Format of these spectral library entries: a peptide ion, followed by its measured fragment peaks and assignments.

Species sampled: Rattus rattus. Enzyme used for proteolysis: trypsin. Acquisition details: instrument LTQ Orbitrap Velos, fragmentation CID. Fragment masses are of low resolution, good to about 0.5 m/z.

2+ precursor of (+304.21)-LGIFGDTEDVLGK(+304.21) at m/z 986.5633
418.4 44 b1
451.4 17 y1
475.4 44 b2
508.3 30 y2
560.5 17 a3
588.4 47 b3
621.5 20 y3
707.6 11 a4
720.6 45 y4
721.6 13 y4 isotope
735.6 25 b4
835.6 21 y5
907.6 75 b6
908.6 34 b6 isotope
1065.7 68 y7
1066.7 31 y7 isotope
1137.7 15 b8
1180.6 14 y8
1237.7 35 y9
1238.7 19 y9 isotope
1252.7 60 b9
1253.7 36 b9 isotope
1351.7 27 b10
1352.7 15 b10 isotope
1384.7 49 y10
1385.7 32 y10 isotope
1464.8 29 b11
1465.8 17 b11 isotope
1521.8 12 b12
1538.8 11
1539.8 13
1554.8 52 y12
1555.8 43 y12 isotope
1649.8 12
1667.9 100
1668.9 91
1669.9 20
1751.9 13
1753.9 26
1754.9 23
Confidence: 0.99

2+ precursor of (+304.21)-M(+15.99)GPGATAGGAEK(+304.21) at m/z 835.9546
388.3 6
445.3 3
451.3 9 y1
452.3 9 b1
509.3 3 b2
662.4 2
663.4 2 b4
670.5 4
708.6 2 y4
734.5 4 b5
753.4 4
764.6 2
765.5 8 y5
771.4 3
787.0 23
787.6 9
795.0 7
800.5 5
804.1 100
906.5 4 b7
937.7 6 y7
938.6 2 y7 isotope
1091.6 4 b10
1156.7 3
1162.6 5 y10
1163.6 3 y10 isotope
1219.7 12 y11
1220.6 9 b11
1302.7 16
1303.7 9
1348.5 2
1365.9 3
1366.7 16
1367.7 9
1386.8 2
1387.7 2
1388.7 4
1450.7 2
1452.6 6
1453.8 3
Confidence: 0.99

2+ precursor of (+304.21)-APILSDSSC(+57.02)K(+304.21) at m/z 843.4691
304.4 8
305.4 6
348.4 5 a1
375.3 4
376.3 78 b1
377.3 9 b1 isotope
451.4 9 y1
586.4 13 b3
698.5 5 y3
699.5 10 b4
700.5 5 b4 isotope
785.5 30 y4
786.5 14
811.3 10
812.1 5
813.9 47
814.7 19
900.5 7 y5
901.6 26 b6
902.6 9 b6 isotope
987.5 16 y6
988.6 11
989.7 4
1100.6 12 y7
1101.6 7 y7 isotope
1251.6 20
1252.7 4
1268.7 4
1310.6 100 y9
1311.7 65 y9 isotope
1312.8 18
1322.8 6
1381.7 40
1382.7 32
1383.7 11
1465.8 7
1466.7 6
1467.7 13
1468.7 7
1542.0 5
Confidence: 0.99